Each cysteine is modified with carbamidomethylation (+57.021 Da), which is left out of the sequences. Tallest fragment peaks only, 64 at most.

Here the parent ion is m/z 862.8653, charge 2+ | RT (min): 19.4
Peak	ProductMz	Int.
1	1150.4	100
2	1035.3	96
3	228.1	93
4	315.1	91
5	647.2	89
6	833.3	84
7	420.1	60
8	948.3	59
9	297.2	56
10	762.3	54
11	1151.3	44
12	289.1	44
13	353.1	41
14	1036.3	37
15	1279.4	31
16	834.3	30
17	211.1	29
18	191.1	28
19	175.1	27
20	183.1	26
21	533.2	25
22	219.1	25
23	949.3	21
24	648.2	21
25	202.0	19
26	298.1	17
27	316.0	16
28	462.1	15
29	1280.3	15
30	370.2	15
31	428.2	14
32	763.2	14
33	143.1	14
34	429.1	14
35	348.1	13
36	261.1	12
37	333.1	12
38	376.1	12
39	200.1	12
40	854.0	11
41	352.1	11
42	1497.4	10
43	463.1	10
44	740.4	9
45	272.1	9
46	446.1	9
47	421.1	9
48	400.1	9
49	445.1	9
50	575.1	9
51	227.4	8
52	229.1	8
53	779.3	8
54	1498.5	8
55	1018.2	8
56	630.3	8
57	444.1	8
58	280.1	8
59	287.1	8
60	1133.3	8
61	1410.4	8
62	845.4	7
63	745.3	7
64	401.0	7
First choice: LNSMEDSDADNLMNR, probability 99%
Modified residues: none; Molecular formula: C66H109N21O29S2; Calculated mass: 1723.7141 Da; Precursor mass error: +1.1 ppm; Explained intensity: 77%; Bonds covered: 13 of 14; Organism: Drosophila melanogaster
Ions assigned:
- 175.1: y1
- 200.1: a2
- 211.1: b2-NH3
- 228.1: b2
- 272.1: y2-NH3
- 287.1: a3
- 289.1: y2
- 297.2: b3-H2O
- 315.1: b3
- 420.1: y3
- 421.1: y3 iso1
- 428.2: b4-H2O
- 446.1: b4
- 533.2: y4
- 575.1: b5
- 630.3: y5-NH3
- 647.2: y5
- 648.2: y5 iso1
- 740.4: y13-H2O(2+)
- 745.3: y6-NH3
- 762.3: y6
- 763.2: y6 iso1
- 833.3: y7
- 834.3: y7 iso1
- 854.0: precursor-H2O(2+)
- 948.3: y8
- 949.3: y8 iso1
- 1018.2: y9-NH3
- 1035.3: y9
- 1036.3: y9 iso1
- 1133.3: y10-NH3
- 1150.4: y10
- 1151.3: y10 iso1
- 1279.4: y11
- 1280.3: y11 iso1
- 1410.4: y12
- 1497.4: y13
- 1498.5: y13 iso1

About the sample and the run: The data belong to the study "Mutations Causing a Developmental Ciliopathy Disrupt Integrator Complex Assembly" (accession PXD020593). Organisms in this study: Drosophila melanogaster and Homo sapiens. Recorded for this sample: strain: S2. Protease for the digest: trypsin. The mass spectrometer used for acquisition was Orbitrap Fusion. Fragments were measured at unit resolution, so match them within 0.5 m/z.